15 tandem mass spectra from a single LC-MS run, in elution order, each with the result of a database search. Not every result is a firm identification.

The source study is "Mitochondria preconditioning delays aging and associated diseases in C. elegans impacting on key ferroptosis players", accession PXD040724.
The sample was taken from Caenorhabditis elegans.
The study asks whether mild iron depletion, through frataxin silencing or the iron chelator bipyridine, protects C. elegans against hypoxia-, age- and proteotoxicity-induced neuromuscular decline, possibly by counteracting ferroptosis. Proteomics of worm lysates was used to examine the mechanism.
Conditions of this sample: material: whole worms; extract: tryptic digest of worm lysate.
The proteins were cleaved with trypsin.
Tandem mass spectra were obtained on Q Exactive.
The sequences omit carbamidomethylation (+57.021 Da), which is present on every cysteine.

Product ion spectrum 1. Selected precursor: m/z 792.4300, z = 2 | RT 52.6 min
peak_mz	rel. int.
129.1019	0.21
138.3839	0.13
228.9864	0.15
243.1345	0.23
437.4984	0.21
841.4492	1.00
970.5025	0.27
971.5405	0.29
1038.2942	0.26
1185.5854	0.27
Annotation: 841.4492 = y7+ | 970.5025 = y8+ | 243.1345 = b2+
Peptide matches:
1. EILEKEPNVQEVR at M+1	90%
Protein's organism: Caenorhabditis elegans

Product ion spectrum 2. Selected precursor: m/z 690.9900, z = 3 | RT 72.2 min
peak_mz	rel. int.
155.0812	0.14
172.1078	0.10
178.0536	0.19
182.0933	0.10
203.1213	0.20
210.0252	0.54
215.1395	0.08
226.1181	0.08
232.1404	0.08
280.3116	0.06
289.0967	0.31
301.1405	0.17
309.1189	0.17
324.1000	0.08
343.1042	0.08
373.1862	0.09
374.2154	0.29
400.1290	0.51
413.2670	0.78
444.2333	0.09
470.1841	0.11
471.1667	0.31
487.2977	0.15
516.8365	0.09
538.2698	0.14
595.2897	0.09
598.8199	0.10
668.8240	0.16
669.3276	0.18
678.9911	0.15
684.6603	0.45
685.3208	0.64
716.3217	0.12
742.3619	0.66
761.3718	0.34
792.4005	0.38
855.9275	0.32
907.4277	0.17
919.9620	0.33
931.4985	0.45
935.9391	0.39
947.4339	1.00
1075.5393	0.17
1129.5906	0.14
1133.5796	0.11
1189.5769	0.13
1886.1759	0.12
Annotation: 947.4339 = y9+ | 742.3619 = y13++ | 400.1290 = b4-NH3+ | 684.6603 = p-H2O+++ | 935.9391 = y17++ | 761.3718 = y7+ | 855.9275 = y16++ | 289.0967 = int(ACG) | 471.1667 = b5-NH3+ | 374.2154 = y4+ | 669.3276 = y12++ 13C | 1075.5393 = y10+ | 668.8240 = y12++ | 487.2977 = y5+ | 538.2698 = y10++ | 1189.5769 = y11+ | 716.3217 = b7-H2O+ | 470.1841 = b5-H2O+ | 172.1078 = a2+ | 182.0933 = b2-H2O+ | 595.2897 = y11++ | 232.1404 = y2+ | 343.1042 = b3-NH3+
Peptide matches:
1. QACGAVFFNKGENCIAAGR at M+1	99%
Protein's organism: Caenorhabditis elegans

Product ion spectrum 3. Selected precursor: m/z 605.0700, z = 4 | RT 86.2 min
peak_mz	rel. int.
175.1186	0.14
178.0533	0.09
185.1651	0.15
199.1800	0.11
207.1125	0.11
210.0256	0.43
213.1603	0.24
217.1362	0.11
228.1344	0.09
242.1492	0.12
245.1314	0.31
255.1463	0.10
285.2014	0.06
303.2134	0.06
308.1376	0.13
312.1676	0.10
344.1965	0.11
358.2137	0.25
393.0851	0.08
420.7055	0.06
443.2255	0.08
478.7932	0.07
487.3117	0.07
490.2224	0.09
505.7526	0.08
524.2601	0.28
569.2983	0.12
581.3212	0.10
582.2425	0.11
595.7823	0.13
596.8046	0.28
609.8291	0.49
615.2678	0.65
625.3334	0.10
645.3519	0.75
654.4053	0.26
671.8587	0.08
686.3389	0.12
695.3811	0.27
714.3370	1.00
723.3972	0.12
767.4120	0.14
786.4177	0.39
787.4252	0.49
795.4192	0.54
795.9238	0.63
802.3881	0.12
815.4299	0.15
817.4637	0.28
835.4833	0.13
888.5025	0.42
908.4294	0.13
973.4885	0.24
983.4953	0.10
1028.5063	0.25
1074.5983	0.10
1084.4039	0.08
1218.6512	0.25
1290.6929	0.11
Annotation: 714.3370 = b6+ | 645.3519 = y12++ | 615.2678 = b5+ | 795.9238 = y16++ 13C | 795.4192 = y16++ | 609.8291 = y11++ | 888.5025 = y7+ | 786.4177 = y16-H2O++ | 817.4637 = y6+ | 654.4053 = y5+ | 1218.6512 = y11+ | 1028.5063 = b10+ | 213.1603 = int(VL) | 185.1651 = int(VL-CO) | 175.1186 = y1+ | 308.1376 = b5++ | 686.3389 = a6+ | 723.3972 = y14++ | 1074.5983 = y9+ | 581.3212 = y10++ | 228.1344 = int(GVA) | 505.7526 = b10-H2O++ | 285.2014 = y2-H2O+ | 303.2134 = y2+
Peptide matches:
1. HVFACVLGSGVAGSSVAYHLTKR at M+1	99%
Protein's organism: Caenorhabditis elegans

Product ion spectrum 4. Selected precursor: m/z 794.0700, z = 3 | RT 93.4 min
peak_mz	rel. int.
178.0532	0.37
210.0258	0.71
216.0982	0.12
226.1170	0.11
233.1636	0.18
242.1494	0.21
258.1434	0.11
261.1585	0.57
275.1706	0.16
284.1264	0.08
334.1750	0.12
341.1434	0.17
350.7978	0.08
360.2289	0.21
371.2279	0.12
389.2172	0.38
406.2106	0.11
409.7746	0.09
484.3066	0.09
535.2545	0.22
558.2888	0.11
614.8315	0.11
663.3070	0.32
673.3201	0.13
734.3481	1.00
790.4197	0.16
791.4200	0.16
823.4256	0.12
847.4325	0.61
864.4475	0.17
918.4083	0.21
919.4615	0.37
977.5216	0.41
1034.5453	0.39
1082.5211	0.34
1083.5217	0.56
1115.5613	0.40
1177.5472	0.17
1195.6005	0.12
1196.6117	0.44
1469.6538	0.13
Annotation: 734.3481 = y6+ | 847.4325 = y7+ | 977.5216 = b8+ | 1034.5453 = b9+ | 663.3070 = y5+ | 535.2545 = y4+ | 1177.5472 = y10+ | 341.1434 = int(GPAD) | 864.4475 = b7+ | 275.1706 = y2+ | 673.3201 = y12++ | 823.4256 = b15++ | 334.1750 = int(YLG) | 371.2279 = int(KIE) | 258.1434 = y2-NH3+ | 406.2106 = y3+ | 226.1170 = int(GPA)
Peptide matches:
1. TKIEQTYLGPADSQLAQEMQK at M+1	99%

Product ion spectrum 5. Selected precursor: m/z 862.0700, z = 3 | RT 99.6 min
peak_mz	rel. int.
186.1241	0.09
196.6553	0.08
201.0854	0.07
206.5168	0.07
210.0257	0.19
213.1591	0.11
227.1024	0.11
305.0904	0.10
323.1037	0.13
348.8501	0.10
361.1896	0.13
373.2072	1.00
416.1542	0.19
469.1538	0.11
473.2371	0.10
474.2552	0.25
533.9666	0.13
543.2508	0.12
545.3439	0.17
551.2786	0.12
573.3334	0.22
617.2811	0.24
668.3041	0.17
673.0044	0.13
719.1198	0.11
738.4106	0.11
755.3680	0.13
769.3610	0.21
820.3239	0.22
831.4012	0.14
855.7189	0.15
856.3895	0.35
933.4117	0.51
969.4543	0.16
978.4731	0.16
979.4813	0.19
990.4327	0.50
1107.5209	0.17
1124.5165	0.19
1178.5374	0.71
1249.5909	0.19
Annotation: 373.2072 = y3+ | 1178.5374 = y10+ | 933.4117 = b7+ | 990.4327 = b8+ | 474.2552 = y4+ | 617.2811 = b10++ | 820.3239 = b6+ | 416.1542 = b3+ | 1249.5909 = y11+ | 979.4813 = y8+ 13C | 1107.5209 = y9+ | 978.4731 = y8+ | 855.7189 = p-H2O+++ | 831.4012 = y7+ | 227.1024 = int(PE) | 186.1241 = int(GK) | 201.0854 = int(AE)
Peptide matches:
1. YDHEQFLGKDTAAEFDELTPEK at M+1	99%
Protein's organism: Caenorhabditis elegans

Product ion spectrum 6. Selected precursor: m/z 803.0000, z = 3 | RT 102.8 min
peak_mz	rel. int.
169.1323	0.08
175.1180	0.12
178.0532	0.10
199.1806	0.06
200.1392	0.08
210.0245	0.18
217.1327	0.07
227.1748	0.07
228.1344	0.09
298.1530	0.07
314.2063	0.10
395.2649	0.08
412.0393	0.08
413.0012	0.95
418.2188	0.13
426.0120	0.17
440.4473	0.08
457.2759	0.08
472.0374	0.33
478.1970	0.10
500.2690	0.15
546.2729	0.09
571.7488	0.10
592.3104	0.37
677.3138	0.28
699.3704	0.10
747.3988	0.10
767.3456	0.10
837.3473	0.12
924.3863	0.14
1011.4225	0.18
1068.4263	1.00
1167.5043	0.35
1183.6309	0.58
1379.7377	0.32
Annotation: 1068.4263 = y9+ | 1167.5043 = y10+ | 677.3138 = y5+ | 1011.4225 = y8+ | 924.3863 = y7+ | 418.2188 = y3+ | 837.3473 = y6+ | 175.1180 = y1+ | 546.2729 = y4+
Peptide matches:
1. ESASCANENYLVGSSCMQGWR at M+1	50%
2. ESASCANEN(+0.98)YLVGSSCMQGWR	20%
3. ESASCAN(+0.98)ENYLVGSSCMQGWR	20%
Protein's organism: Caenorhabditis elegans

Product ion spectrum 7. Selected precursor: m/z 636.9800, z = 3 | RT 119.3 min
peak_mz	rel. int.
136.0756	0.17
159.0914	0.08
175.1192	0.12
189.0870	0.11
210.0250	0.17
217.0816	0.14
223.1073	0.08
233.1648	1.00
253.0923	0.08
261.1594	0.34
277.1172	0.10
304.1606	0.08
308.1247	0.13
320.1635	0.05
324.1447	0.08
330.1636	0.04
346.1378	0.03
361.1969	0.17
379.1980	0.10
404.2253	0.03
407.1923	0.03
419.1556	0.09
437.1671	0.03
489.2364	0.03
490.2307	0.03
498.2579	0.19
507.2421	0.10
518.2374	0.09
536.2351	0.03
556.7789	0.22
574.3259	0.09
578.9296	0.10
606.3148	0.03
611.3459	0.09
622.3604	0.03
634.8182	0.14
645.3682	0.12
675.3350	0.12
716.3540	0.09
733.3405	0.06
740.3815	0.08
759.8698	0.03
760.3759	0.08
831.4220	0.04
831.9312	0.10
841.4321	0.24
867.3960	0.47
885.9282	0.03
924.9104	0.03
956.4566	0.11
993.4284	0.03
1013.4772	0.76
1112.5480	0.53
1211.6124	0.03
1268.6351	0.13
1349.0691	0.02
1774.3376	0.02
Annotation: 233.1648 = a2+ | 1013.4772 = y8+ | 1112.5480 = y9+ | 261.1594 = b2+ | 841.4321 = y6+ | 556.7789 = y9++ | 498.2579 = y3+ | 136.0756 = Y immonium | 361.1969 = y2+ | 634.8182 = y11++ | 217.0816 = int(ES) | 1268.6351 = y11+ | 308.1247 = int(SYG) | 175.1192 = y1+ | 956.4566 = y7+ | 189.0870 = int(ES-CO) | 507.2421 = y8++ | 277.1172 = int(FE) | 716.3540 = y12++ | 611.3459 = y4+ | 159.0914 = W immonium | 760.3759 = y13++ 13C | 740.3815 = y5+ | 324.1447 = int(HW) | 759.8698 = y13++ | 407.1923 = int(SYGV) | 437.1671 = int(ESYG) | 1211.6124 = y10+ | 606.3148 = y10++
Peptide matches:
1. LFESYGVVGDTELHWR at M+1	99%
Protein's organism: Caenorhabditis elegans

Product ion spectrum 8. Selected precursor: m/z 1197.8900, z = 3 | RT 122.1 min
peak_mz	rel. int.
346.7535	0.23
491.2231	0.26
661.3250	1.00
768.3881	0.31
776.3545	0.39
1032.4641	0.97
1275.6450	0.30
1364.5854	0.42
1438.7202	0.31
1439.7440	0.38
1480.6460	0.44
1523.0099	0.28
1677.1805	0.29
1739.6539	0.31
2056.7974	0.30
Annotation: 661.3250 = y6+ | 1032.4641 = y10+ | 1364.5854 = y14+ | 776.3545 = y7+ | 1438.7202 = b12+ | 768.3881 = b13++ | 1275.6450 = b11+ | 491.2231 = y4+
Peptide matches:
1. TINTKPQYLSEYPIWNYDGSSTGQADGLNSDR at M+1	50%
2. TINTKPQYLSEYPIWN(+0.98)YDGSSTGQADGLNSDR	40%
Protein's organism: Caenorhabditis elegans

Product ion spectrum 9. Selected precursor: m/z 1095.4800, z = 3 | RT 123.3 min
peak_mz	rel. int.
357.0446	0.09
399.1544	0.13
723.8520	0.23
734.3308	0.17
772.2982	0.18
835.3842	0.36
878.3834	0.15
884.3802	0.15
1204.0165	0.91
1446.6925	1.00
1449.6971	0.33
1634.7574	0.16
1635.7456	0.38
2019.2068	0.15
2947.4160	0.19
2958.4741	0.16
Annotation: 1446.6925 = y11+ | 835.3842 = y6+ | 723.8520 = y11++ | 734.3308 = y5+ | 1634.7574 = y13+ | 878.3834 = b8+
Peptide matches:
1. VGTEESFQPEDDSIDGMPTWQVTYHCVR at M+1	60%
2. anything else	40%

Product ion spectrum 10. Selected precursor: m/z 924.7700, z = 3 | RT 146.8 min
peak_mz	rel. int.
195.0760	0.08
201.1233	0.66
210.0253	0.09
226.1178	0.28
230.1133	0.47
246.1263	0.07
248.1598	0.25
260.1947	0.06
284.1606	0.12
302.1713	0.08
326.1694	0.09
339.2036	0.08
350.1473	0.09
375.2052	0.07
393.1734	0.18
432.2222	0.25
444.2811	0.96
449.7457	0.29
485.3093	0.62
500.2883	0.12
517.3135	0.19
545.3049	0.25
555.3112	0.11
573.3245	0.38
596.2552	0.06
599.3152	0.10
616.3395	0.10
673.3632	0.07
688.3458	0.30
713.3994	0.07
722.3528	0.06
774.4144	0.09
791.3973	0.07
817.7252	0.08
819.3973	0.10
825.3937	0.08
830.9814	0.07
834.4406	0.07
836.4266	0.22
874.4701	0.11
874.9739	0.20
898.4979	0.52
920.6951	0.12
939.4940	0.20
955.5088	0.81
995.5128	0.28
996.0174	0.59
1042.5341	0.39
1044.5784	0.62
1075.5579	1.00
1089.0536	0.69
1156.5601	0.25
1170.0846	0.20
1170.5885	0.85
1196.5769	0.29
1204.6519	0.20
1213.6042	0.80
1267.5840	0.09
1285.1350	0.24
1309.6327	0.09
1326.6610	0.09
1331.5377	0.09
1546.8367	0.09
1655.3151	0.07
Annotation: 444.2811 = y4+ | 955.5088 = y9+ | 1213.6042 = y12+ | 898.4979 = y8+ | 1042.5341 = y10+ | 573.3245 = y5+ | 688.3458 = y6+ | 1196.5769 = y12-NH3+ | 449.7457 = y8++ | 432.2222 = b4+ | 248.1598 = y2+ | 545.3049 = b5+ | 836.4266 = b8+ | 517.3135 = a5+ | 555.3112 = y5-H2O+ | 819.3973 = b8-NH3+ | 616.3395 = b6+ | 599.3152 = b6-NH3+ | 326.1694 = int(PLD) | 673.3632 = b7+
Peptide matches:
1. IGFNIAGYGCMTCIGNSGPLDEPVTK at M+1	99%
Protein's organism: Caenorhabditis elegans

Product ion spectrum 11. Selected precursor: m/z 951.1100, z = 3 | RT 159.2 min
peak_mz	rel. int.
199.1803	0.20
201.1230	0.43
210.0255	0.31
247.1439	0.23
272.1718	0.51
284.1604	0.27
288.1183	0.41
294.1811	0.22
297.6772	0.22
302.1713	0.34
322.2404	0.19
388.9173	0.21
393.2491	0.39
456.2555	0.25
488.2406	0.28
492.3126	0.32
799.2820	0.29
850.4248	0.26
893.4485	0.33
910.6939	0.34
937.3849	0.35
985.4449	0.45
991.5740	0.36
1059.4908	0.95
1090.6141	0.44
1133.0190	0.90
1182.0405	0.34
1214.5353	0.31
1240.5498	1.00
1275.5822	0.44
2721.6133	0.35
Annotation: 1059.4908 = y18++ | 1133.0190 = y19++ | 1275.5822 = y22++ | 201.1230 = b2+ | 288.1183 = int(TAD) | 393.2491 = y3+ | 302.1713 = b3+ | 492.3126 = y4+ | 488.2406 = b5+ | 284.1604 = b3-H2O+
Peptide matches:
1. SLTADVFFTQ(+0.98)YADHDDQGEFAVFVK	35%
2. SLTADVFFTQYADHDDQ(+0.98)GEFAVFVK	35%
3. anything else	30%

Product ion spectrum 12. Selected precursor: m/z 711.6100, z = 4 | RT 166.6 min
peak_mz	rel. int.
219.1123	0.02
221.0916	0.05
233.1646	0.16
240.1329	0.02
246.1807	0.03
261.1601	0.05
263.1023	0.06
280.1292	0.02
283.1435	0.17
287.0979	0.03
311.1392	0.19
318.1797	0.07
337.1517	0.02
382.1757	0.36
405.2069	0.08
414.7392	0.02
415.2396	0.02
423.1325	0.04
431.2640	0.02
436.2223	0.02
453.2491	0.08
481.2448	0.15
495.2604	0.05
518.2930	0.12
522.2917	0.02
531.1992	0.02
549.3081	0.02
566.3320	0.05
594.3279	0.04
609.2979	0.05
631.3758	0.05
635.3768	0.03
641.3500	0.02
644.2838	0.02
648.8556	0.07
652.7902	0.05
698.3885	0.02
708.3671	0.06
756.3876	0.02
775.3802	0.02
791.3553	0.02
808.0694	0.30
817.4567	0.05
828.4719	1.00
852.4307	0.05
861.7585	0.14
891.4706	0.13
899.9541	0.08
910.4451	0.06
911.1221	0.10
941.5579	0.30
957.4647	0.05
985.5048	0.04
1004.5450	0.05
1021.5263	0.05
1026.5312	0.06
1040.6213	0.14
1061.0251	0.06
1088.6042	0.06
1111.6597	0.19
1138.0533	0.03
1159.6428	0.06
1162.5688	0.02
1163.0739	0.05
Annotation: 233.1646 = a2+ | 518.2930 = y5+ | 405.2069 = y4+ | 648.8556 = y12++ | 318.1797 = y3+ | 910.4451 = y25+++ | 1159.6428 = y11+ | 1088.6042 = y10+ | 1026.5312 = y19++ | 817.4567 = y7+ | 1163.0739 = b21++ | 261.1601 = b2+ | 609.2979 = y17+++ | 631.3758 = y6+ | 791.3553 = b7+ | 698.3885 = y13++
Peptide matches:
1. IFDDDGKLLDAEDVHASLAWILSNGK at M+1	99%
Protein's organism: Caenorhabditis elegans

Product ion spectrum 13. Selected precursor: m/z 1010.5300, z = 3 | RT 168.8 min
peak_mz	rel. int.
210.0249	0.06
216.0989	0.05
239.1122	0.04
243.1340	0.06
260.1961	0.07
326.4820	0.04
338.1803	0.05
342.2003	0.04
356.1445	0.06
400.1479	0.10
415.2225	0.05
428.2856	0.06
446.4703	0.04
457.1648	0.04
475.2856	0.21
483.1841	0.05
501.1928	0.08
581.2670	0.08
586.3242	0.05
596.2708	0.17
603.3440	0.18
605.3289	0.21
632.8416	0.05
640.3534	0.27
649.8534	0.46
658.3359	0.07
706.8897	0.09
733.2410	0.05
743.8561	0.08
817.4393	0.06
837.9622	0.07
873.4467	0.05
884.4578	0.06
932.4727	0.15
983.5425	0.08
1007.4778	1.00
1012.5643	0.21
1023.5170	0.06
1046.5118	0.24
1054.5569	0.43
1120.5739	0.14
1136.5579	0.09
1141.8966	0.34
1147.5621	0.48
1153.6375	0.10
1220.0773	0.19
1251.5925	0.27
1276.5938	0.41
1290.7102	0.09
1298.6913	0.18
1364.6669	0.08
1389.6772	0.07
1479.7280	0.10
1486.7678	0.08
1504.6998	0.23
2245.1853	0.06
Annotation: 1147.5621 = y10+ | 649.8534 = b12++ | 1276.5938 = y11+ | 1046.5118 = y9+ | 1504.6998 = y13+ | 1012.5643 = b9+ | 475.2856 = y4+ | 605.3289 = b11-H2O++ | 1298.6913 = b12+ | 603.3440 = y5+ | 932.4727 = y8+ | 743.8561 = y13-H2O++ | 1389.6772 = y12+ | 260.1961 = y2+ | 817.4393 = y7+ | 243.1340 = int(EI) | 586.3242 = y5-NH3+ | 216.0989 = int(SQ) | 415.2225 = b4+ | 342.2003 = int(LID)
Peptide matches:
1. VVSEIEKQVSQALIDLETNDDVQSQLK at M+1	99%
Protein's organism: Caenorhabditis elegans

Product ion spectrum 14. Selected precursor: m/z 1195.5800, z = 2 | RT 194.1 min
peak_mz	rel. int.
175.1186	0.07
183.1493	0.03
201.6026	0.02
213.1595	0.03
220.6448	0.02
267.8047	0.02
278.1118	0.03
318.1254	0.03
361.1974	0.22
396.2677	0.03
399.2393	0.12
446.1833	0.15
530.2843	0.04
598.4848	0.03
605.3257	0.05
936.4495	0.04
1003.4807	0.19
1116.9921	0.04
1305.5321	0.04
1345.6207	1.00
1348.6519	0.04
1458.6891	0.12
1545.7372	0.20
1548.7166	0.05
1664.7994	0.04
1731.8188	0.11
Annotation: 1345.6207 = y11+ | 1545.7372 = y13+ | 1003.4807 = y8+ | 446.1833 = int(WMQ) | 399.2393 = b3+ | 1731.8188 = y14+ | 175.1186 = y1+ | 605.3257 = y5+ | 530.2843 = b4+ | 213.1595 = b2+ | 318.1254 = int(WM)
Peptide matches:
1. LVWMQWSLPNMPWDETSIR at M+1	98%
Protein's organism: Caenorhabditis elegans

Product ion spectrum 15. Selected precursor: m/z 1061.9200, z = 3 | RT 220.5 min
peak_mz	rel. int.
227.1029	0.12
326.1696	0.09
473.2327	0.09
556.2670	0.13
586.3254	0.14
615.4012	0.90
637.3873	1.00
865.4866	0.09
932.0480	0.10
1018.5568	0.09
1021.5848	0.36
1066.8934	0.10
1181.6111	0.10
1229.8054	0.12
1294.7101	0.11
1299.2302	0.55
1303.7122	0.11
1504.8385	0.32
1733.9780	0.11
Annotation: 1299.2302 = y23++ | 1021.5848 = y18++ | 1504.8385 = y13+ | 586.3254 = b5+ | 1294.7101 = y11+ | 1181.6111 = y10+ | 473.2327 = b4+ | 1018.5568 = y9+ | 326.1696 = int(DPI)
Peptide matches:
1. LFDPIPEITDPLVDLPILYSVTSPMIKR at M+1	90%
Protein's organism: Caenorhabditis elegans